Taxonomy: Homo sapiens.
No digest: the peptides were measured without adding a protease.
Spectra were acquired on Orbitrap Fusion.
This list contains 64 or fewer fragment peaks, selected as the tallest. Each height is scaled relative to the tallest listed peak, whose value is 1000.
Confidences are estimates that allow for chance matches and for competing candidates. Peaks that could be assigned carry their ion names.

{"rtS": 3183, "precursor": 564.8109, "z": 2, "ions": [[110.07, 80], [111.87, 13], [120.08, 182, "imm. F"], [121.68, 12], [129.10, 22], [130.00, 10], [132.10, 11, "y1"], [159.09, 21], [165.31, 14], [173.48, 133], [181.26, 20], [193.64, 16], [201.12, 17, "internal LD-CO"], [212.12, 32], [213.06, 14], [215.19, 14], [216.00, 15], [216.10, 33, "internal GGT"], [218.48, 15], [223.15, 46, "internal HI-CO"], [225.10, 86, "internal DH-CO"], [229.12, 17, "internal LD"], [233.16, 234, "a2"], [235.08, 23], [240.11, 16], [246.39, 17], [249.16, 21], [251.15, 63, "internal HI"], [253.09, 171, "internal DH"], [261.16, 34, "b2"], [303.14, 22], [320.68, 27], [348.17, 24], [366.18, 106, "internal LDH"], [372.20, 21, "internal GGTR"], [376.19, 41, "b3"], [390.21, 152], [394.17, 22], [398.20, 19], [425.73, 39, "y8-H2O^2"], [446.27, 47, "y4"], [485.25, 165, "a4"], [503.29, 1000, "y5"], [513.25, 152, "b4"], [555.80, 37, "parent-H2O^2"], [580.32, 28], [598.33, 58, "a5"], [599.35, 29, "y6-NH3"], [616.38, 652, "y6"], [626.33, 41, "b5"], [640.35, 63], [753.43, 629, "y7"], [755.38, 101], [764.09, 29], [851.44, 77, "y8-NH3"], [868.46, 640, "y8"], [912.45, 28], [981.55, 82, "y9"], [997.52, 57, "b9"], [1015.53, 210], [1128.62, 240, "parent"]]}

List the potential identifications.
FLDHIGGTRL
Estimated confidence: 0.99